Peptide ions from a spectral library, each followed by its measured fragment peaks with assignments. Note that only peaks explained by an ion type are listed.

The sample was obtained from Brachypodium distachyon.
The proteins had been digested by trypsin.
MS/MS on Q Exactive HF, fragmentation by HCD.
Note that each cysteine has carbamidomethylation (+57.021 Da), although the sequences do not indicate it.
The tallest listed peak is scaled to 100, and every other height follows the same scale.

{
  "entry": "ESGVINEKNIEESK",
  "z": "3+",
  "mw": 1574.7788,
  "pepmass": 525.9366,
  "x": [129.102, 130.087, 147.113, 173.092, 189.088, 199.071, 216.134, 234.145, 244.129, 270.181, 327.204, 345.178, 355.160, 363.188, 492.226, 545.772, 602.316, 605.311, 680.356, 719.354, 847.450],
  "i": [100, 9, 18, 12, 3, 6, 5, 15, 4, 9, 3, 4, 9, 4, 7, 9, 12, 5, 3, 7, 4],
  "label": ["y1-H2O", "y1-NH3", "y1", "y3-H2O++", "a2", "b2-H2O", "y2-H2O", "y2", "internal-SGV", "internal-GVI", "internal-VIN", "y3-H2O", "b4-H2O", "y3", "y4", "y9++", "y10++", "y5", "y12++", "y6", "y7"]
}
Match confidence: very high